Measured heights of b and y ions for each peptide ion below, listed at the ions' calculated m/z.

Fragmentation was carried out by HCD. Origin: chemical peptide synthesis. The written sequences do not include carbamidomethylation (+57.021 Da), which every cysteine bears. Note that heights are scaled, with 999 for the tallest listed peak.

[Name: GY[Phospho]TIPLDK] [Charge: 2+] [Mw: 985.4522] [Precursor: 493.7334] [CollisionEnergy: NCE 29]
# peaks
- 147.1128;70 "y1"
- 262.1397;170 "y2"
- 301.0584;230 "b2"
- 375.2238;60 "y3"
- 402.1061;450 "b3"
- 472.2766;999 "y4"
- 515.1901;40 "b4"
- 585.3607;90 "y5"
- 686.4083;180 "y6"

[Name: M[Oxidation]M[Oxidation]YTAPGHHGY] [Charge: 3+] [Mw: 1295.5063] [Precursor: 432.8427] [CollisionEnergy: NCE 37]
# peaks
- 182.0812;210 "y1"
- 239.1026;130 "y2"
- 295.0781;579 "b2"
- 334.1510;430 "y6++"
- 369.6695;20 "y7++"
- 376.1616;999 "y3"
- 458.1414;190 "b3"
- 513.2205;150 "y4"
- 559.1891;140 "b4"
- 570.2419;340 "y5"
- 630.2262;20 "b5"
- 667.2947;410 "y6"
- 738.3318;50 "y7"
- 839.3795;20 "y8"

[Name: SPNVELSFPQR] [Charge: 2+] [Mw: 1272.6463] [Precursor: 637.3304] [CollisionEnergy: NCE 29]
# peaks
- 175.1190;70 "y1"
- 185.0921;210 "b2"
- 299.1350;240 "b3"
- 303.1775;20 "y2"
- 398.2034;310 "b4"
- 400.2303;340 "y3"
- 527.2460;180 "b5"
- 545.2880;10 "y9++"
- 547.2987;220 "y4"
- 593.8144;190 "y10++"
- 634.3307;559 "y5"
- 640.3301;70 "b6"
- 727.3621;20 "b7"
- 747.4148;559 "y6"
- 874.4305;10 "b8"
- 876.4574;999 "y7"
- 975.5258;300 "y8"
- 1089.5687;240 "y9"

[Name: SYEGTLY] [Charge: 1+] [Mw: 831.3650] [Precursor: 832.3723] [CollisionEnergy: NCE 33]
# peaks
- 182.0812;140 "y1"
- 251.1026;999 "b2"
- 295.1652;390 "y2"
- 380.1452;380 "b3"
- 396.2129;50 "y3"
- 437.1667;150 "b4"
- 538.2144;190 "b5"
- 651.2985;70 "b6"

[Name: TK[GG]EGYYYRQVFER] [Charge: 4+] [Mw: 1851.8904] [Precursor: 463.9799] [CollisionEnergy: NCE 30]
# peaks
- 175.1190;140 "y1"
- 226.1186;30 "y3++"
- 237.1214;40 "b3++"
- 304.1616;60 "y2"
- 344.1928;30 "b2"
- 417.7327;80 "y6++"
- 451.2299;170 "y3"
- 499.2643;759 "y7++"
- 530.2569;50 "b4"
- 560.2668;30 "b12+++"
- 580.7960;999 "y8++"
- 662.3276;170 "y9++"
- 678.3569;50 "y5"
- 690.8384;320 "y10++"
- 693.3203;90 "b5"
- 755.3597;350 "y11++"

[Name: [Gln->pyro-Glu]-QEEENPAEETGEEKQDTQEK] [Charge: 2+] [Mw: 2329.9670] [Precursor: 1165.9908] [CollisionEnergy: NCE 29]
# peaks
- 147.1128;70 "y1"
- 241.0819;110 "b2"
- 276.1554;110 "y2"
- 370.1245;130 "b3"
- 404.2140;60 "y3"
- 499.1671;130 "b4"
- 505.2617;280 "y4"
- 613.2100;330 "b5"
- 620.2886;130 "y5"
- 710.2628;130 "b6"
- 748.3472;140 "y6"
- 775.8445;50 "y13++"
- 781.2999;120 "b7"
- 811.3630;20 "y14++"
- 859.8894;999 "y15++"
- 876.4421;140 "y7"
- 910.3425;80 "b8"
- 916.9109;270 "y16++"
- 964.3875;10 "b17++"
- 981.4322;90 "y17++"
- 1005.4847;140 "y8"
- 1028.4167;10 "b18++"
- 1039.3851;30 "b9"
- 1045.9535;50 "y18++"
- 1092.9380;30 "b19++"
- 1134.5273;50 "y9"
- 1140.4327;20 "b10"
- 1191.5488;240 "y10"
- 1292.5964;270 "y11"
- 1421.6390;210 "y12"
- 1550.6816;130 "y13"
- 1621.7188;60 "y14"
- 1711.6930;20 "b15"
- 1718.7715;150 "y15"
- 1826.7198;50 "b16"

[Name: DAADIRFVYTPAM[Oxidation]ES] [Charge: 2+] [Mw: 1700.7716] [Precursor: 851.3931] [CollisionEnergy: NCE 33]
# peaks
- 106.0499;40 "y1"
- 187.0713;170 "b2"
- 235.0925;60 "y2"
- 258.1085;70 "b3"
- 373.1354;130 "b4"
- 382.1279;450 "y3"
- 444.7323;20 "b8++"
- 453.1650;80 "y4"
- 486.2195;390 "b5"
- 526.2640;20 "b9++"
- 550.2177;999 "y5"
- 576.7878;40 "b10++"
- 625.3142;40 "b11++"
- 642.3206;160 "b6"
- 651.2654;210 "y6"
- 660.8328;20 "b12++"
- 789.3890;100 "b7"
- 888.4574;300 "b8"
- 1051.5208;390 "b9"
- 1152.5684;779 "b10"
- 1216.5667;30 "y10"
- 1249.6212;10 "b11"
- 1320.6583;190 "b12"
- 1329.6508;10 "y11"
- 1467.6937;50 "b13"

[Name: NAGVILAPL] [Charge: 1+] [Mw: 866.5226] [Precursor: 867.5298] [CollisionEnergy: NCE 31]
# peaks
- 186.0873;260 "b2"
- 229.1547;390 "y2"
- 243.1088;500 "b3"
- 300.1918;130 "y3"
- 342.1772;999 "b4"
- 455.2613;460 "b5"
- 568.3453;210 "b6"
- 639.3824;210 "b7"

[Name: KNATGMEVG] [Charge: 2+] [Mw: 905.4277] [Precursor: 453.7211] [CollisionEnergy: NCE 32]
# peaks
- 175.1077;370 "y2"
- 243.1452;60 "b2"
- 314.1823;60 "b3"
- 415.2299;40 "b4"
- 472.2514;230 "b5"
- 603.2919;519 "b6"
- 732.3345;999 "b7"

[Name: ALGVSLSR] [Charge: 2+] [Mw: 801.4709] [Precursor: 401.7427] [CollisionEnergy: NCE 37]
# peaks
- 175.1190;200 "y1"
- 185.1284;230 "b2"
- 242.1499;120 "b3"
- 262.1510;70 "y2"
- 375.2350;50 "y3"
- 462.2671;410 "y4"
- 561.3355;90 "y5"
- 618.3569;999 "y6"
- 731.4410;30 "y7"